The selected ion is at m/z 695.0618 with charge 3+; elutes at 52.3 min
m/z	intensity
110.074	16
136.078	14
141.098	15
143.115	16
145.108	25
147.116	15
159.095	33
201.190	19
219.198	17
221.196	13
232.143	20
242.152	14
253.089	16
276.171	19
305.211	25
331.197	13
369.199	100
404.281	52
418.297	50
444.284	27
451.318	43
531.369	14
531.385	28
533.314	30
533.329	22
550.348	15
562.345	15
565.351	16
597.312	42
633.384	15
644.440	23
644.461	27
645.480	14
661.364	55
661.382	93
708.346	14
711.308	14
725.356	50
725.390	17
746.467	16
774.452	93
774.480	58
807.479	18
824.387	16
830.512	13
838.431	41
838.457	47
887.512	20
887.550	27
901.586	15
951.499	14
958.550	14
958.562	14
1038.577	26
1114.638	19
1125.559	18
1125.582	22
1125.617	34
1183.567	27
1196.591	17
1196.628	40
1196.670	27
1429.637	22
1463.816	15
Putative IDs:
- (+304.21)-VEQLLASSLLQLDHGR (almost certain)
Precursor mass error: -5.0 ppm
Explained intensity: 39%
Measured neutral mass: 2082.164 Da
Explained peaks:
- y2, 232.143
- y3, 369.199
- y5, 597.312
- y6, 725.356
- y7, 838.457
- y9, 1038.577
- y10, 1125.617
- y11, 1196.628
- b1, 404.281
- b2, 533.329
- b3, 661.382
- b4, 774.480
- b5, 887.550
- y6-NH3, 708.346
- b8-H2O, 1114.638
- a3, 633.384
- intact tag, 305.211

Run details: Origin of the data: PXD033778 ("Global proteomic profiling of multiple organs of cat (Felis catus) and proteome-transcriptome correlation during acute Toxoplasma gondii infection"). Sample: Felis catus. Sample conditions: time: 7 days post-infection. The digestion used trypsin. Measurements were performed with TripleTOF 5600 as the instrument.